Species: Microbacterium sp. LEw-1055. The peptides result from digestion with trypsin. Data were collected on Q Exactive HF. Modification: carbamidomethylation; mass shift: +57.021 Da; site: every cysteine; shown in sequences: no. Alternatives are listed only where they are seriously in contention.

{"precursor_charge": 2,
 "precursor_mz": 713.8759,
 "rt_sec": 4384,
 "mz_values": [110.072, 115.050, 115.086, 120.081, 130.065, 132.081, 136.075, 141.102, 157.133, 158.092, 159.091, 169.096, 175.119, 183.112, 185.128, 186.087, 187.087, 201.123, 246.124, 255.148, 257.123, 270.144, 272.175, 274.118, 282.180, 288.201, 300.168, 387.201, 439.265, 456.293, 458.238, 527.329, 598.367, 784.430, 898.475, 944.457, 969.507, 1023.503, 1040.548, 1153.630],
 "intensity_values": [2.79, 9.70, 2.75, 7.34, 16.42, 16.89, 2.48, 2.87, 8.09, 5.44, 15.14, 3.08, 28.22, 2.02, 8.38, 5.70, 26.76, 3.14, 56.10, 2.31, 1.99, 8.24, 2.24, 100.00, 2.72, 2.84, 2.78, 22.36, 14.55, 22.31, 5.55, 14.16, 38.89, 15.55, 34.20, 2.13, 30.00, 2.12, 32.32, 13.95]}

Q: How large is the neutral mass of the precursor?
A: (m/z − 1.00728) × 2 = 1425.737 Da.

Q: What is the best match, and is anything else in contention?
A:
- SWLAANADAAPALR [very strong]

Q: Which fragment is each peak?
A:
- AP-CO internal, 141.102
- LA-CO internal, 157.133
- y_1-NH3, 158.092
- immonium W, 159.091
- AP internal, 169.096
- y_1, 175.119
- LA internal, 185.128
- AN internal, 186.087
- a_2, 246.124
- AAN internal, 257.123
- WL-CO internal, 272.175
- b_2, 274.118
- PAL internal, 282.180
- y_2, 288.201
- WL internal, 300.168
- b_3, 387.201
- y_4-NH3, 439.265
- y_4, 456.293
- b_4, 458.238
- y_5, 527.329
- y_6, 598.367
- y_8, 784.430
- y_9, 898.475
- y_10, 969.507
- y_11, 1040.548
- y_12, 1153.630

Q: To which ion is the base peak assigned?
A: The peak at m/z 274.118 is assigned to b_2, which represents the first 2 residues (SW), charge 1+.

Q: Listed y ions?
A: y1, y2, y4, y5, y6, y8, y9, y10, y11 and y12.

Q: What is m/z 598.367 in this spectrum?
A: What appears at m/z 598.367 is y_6, namely the last 6 residues (AAPALR), charge 1+.

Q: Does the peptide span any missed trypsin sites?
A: Zero.